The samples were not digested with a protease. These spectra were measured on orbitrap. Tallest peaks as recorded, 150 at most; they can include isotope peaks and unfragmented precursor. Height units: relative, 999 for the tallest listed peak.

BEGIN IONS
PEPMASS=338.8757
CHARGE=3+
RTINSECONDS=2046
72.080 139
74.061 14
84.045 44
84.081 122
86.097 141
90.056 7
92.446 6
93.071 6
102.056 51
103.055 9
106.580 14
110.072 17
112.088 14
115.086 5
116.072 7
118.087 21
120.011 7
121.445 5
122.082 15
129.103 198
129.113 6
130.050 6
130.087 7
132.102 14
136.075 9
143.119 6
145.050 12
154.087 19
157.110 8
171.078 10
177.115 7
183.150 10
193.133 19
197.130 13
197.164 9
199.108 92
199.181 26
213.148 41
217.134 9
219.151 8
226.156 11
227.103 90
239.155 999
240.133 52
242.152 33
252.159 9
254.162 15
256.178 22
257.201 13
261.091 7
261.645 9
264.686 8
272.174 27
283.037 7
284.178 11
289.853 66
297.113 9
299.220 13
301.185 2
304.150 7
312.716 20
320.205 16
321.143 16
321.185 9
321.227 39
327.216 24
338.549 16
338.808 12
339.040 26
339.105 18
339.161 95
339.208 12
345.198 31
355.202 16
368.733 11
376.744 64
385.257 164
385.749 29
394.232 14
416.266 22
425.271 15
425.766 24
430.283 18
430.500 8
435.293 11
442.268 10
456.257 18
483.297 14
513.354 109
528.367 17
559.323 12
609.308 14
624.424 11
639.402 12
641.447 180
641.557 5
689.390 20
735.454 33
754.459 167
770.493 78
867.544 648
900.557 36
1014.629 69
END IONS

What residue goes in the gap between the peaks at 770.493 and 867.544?
Gap of 97.051 observed, consistent with residue mass 97.053 for proline (P).

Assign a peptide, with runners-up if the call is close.
1) FPEKKPRL	99%

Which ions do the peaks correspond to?
84.05  imm. E-H2O
84.08  imm. K-NH3
86.10  imm. L/I
102.06  imm. E
112.09  imm. R-NH3
129.11  imm. R
132.10  y1
193.13  y3 2+
217.13  a2
289.85  y7 3+
312.72  y5-NH3 2+
321.23  y5 2+
355.20  b6-H2O 2+
376.74  y6-H2O 2+
385.26  y3
385.75  y6 2+
425.27  y7-H2O 2+
425.77  y7-NH3 2+
442.27  b7 2+
483.30  internal PEKK
513.35  y4
624.42  y5-NH3
641.45  y5
770.49  y6
867.54  y7